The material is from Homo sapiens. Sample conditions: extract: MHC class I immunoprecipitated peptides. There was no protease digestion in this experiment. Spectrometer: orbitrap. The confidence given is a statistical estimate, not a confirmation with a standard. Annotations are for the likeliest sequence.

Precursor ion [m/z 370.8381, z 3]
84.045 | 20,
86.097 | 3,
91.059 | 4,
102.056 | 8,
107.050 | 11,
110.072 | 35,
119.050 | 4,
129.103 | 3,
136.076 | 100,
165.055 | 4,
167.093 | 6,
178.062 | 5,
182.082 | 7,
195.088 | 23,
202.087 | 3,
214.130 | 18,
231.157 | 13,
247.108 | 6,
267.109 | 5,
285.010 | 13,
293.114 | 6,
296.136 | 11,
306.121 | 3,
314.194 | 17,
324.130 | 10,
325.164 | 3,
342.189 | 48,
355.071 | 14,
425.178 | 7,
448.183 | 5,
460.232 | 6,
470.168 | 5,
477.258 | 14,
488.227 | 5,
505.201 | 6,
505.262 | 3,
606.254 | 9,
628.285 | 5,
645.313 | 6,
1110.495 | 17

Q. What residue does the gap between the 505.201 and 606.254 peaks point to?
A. The gap equals 101.053 and corresponds to threonine (T), which has a residue mass of 101.048.

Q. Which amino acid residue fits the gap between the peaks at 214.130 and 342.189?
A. Measured gap 128.059 versus residue mass 128.059: a match to glutamine (Q).

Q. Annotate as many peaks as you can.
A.
- y1 +Y, 182.082
- y3 +HE, 448.183
- y4 +G, 505.201
- y5 +T, 606.254
- b2 +RG, 214.130
- b3 +Q, 342.189
- y2-H2O, 293.114
- b3-NH3, 325.164
- b4-NH3, 488.227
- b6-H2O, 645.313
- a3, 314.194
- precursor, 1110.495
- int. GH-CO, 167.093
- int. GH, 195.088
- int. HE, 267.109
- int. TGH, 296.136
- int. GHE-H2O, 306.121
- int. GHE, 324.130
- int. TGHE, 425.178
- imm E-H2O, 84.045
- imm E, 102.056
- imm H, 110.072
- imm Y, 136.076

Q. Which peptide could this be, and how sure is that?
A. RGQYTGHEY
Confidence: very strong, 99%

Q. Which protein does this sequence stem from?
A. Microtubule organization protein AKNA (AKNA, Q7Z591), residues 1216 to 1224.

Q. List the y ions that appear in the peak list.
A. y1, y3, y4 and y5.